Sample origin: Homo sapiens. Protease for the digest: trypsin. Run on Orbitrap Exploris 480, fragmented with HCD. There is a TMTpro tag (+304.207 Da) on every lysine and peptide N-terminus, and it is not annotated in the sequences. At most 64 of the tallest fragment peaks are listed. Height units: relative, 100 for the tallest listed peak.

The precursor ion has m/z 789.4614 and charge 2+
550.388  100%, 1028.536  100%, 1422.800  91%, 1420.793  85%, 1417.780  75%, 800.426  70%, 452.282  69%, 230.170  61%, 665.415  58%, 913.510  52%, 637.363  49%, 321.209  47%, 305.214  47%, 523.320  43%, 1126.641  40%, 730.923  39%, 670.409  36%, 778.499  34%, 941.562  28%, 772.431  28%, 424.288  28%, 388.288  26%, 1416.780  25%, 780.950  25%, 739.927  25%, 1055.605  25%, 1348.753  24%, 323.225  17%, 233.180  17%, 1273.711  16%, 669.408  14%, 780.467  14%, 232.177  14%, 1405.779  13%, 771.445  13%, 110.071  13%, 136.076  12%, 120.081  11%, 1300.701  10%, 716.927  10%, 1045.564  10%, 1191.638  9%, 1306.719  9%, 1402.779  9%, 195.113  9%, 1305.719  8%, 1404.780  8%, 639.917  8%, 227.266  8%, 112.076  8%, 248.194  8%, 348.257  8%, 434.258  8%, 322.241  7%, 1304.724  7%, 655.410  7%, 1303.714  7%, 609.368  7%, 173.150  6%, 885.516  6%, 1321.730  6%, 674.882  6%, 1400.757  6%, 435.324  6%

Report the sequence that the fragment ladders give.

Taking the precursor at m/z 789.4614 with its charge of 2+, we get a neutral mass of 1576.908 Da.

Reading from the C-terminal end, the y series starts at water plus a proton (19.018):
y2 550.388: +531.370 = a gap that could be K(+304.21) + V
y3 665.415: +115.027 = D
y4 778.499: +113.084 = L/I
y5 941.562: +163.063 = Y
y6 1055.605: +114.043 = N
y7 1126.641: +71.036 = A
Beyond the last y ion, up to the whole peptide (MH+): 451.27 = F with the terminal +304.21

b ions in order from the N-terminus, measured from a proton (1.007):
b1 452.282: +451.275 = F with the terminal +304.21
b2 523.320: +71.038 = A
b3 637.363: +114.043 = N
b4 800.426: +163.063 = Y
b5 913.510: +113.084 = L/I
b6 1028.536: +115.026 = D
Remaining mass between the last b ion and MH+ - H2O: 531.37 = a gap that could be K(+304.21) + V

Partial sequence: FANYLD[531.370]. L = Leu or Ile.

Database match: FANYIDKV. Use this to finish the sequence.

531.370 = K(+304.21)V (calculated 531.371)
Total: 1576.911 Da calculated, 1576.908 Da from the precursor.

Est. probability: 0.99
Fragment assignments: 550.388 y2; 665.415 y3; 778.499 y4; 941.562 y5; 1055.605 y6; 1126.641 y7; 452.282 b1; 523.320 b2; 637.363 b3; 800.426 b4; 913.510 b5; 1028.536 b6; 730.923 b7^2; 424.288 a1; 609.368 a3; 772.431 a4; 885.516 a5; 780.950 prec-NH3^2; 120.081 immonium F; 136.076 immonium Y; 305.214 whole tag